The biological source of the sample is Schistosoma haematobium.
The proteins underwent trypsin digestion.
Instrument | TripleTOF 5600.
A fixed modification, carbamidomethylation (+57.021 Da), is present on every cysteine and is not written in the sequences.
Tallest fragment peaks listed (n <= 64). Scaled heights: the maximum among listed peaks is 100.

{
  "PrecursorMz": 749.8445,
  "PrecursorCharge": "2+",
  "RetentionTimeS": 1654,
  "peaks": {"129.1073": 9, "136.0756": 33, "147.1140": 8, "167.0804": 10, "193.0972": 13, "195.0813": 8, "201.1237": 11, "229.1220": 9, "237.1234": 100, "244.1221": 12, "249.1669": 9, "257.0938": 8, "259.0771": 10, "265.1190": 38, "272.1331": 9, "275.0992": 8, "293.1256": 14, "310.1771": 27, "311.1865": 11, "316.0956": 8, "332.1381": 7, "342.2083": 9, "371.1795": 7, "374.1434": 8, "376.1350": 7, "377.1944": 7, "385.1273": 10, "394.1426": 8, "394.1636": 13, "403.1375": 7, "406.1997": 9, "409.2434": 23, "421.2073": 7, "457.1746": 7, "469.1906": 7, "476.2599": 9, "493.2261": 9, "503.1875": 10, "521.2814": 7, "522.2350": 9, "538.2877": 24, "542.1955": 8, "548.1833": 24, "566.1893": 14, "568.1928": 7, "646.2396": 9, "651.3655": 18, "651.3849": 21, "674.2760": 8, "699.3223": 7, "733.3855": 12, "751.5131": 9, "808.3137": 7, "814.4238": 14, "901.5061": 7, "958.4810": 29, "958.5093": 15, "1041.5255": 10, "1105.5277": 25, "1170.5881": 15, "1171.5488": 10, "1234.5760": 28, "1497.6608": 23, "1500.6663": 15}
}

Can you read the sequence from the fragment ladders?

Neutral mass 1497.674 Da (precursor m/z 749.8445, 2+).

The y ions, taken from the C-terminus, build up from water plus a proton (19.018):
y1 147.1140: +128.0962 = K
y2 310.1771: +163.0631 = Y
y3 409.2434: +99.0663 = V
y4 538.2877: +129.0443 = E
y5 651.3655: +113.0778 = L/I
y6 814.4238: +163.0583 = Y
y8 958.4810: +144.0572 = a gap that may be G + S (this step gives no order)
y9 1105.5277: +147.0467 = M(+15.99)
y10 1234.5760: +129.0483 = E
Step from the last y ion to MH+: 264.11 = a gap that may be T + Y (this step gives no order)

The b ions, taken from the N-terminus, build up from a proton (1.007):
b2 265.1190: +264.1117 = a gap that may be T + Y (this step gives no order)
b3 394.1636: +129.0446 = E

Combined: {264.1117}EM[+15.9949]{144.0572}YLEVYK. These steps give only the mass of each gap. L is written for L/I.

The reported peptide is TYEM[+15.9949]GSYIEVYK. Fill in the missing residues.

- TY: calculated 264.111, observed 264.1117
- GS: calculated 144.053, observed 144.0572
Total: 1497.670 Da calculated, 1497.674 Da from the precursor.

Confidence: 99%
Ions assigned: 136.08: immonium Y | 147.11: y(1) | 237.12: a(2) | 265.12: b(2) | 310.18: y(2) | 394.16: b(3) | 406.20: internal YIE | 409.24: y(3) | 421.21: internal GSYI | 538.29: y(4) | 651.37: y(5) | 699.32: y(11)++ | 814.42: y(6) | 958.48: y(8) | 1041.53: y(9)-CH4SO | 1105.53: y(9) | 1234.58: y(10)